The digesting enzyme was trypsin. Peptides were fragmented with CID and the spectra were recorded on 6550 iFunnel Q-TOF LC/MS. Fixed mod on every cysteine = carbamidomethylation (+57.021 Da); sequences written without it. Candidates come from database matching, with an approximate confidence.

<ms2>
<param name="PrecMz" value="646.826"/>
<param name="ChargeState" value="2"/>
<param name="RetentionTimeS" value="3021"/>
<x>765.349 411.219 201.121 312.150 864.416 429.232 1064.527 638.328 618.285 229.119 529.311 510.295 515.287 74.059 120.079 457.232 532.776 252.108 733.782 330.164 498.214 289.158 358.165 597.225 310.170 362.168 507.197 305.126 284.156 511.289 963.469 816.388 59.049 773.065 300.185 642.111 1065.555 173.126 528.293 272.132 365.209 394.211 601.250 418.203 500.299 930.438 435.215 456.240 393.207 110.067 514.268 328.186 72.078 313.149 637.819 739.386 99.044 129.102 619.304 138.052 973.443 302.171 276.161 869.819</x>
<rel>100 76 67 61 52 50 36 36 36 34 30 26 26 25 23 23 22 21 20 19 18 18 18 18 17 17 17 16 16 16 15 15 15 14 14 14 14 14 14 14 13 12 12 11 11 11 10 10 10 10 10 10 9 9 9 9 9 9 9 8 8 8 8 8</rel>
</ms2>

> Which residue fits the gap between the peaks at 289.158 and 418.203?
The spacing of 129.045 matches glutamate (E), whose residue mass is 129.043.

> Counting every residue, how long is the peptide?
11 amino acid residues.

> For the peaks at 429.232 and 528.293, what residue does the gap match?
Peak-to-peak difference 99.061; matches valine (V), residue mass 99.068.

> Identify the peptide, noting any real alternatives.
EVTVVFAEENR
Match confidence: almost certain, 99%
Lower-ranked matches: none in contention

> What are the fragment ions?
289.158 is y2 | 418.203 is y3 | 618.285 is y5 | 765.349 is y6 | 864.416 is y7 | 963.469 is y8 | 1064.527 is y9 | 532.776 is y9²⁺ | 229.119 is b2 | 330.164 is b3 | 429.232 is b4 | 528.293 is b5 | 272.132 is y2-NH3 | 601.250 is y5-NH3 | 312.150 is b3-H2O | 411.219 is b4-H2O | 510.295 is b5-H2O | 201.121 is a2 | 302.171 is a3 | 637.819 is precursor-H2O²⁺ | 72.078 is immonium V | 74.059 is immonium T | 120.079 is immonium F

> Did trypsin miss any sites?
None present.

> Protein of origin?
Serine/arginine-rich splicing factor 10 (L484_002329, W9R5E2, Morus notabilis), residues 107 to 117.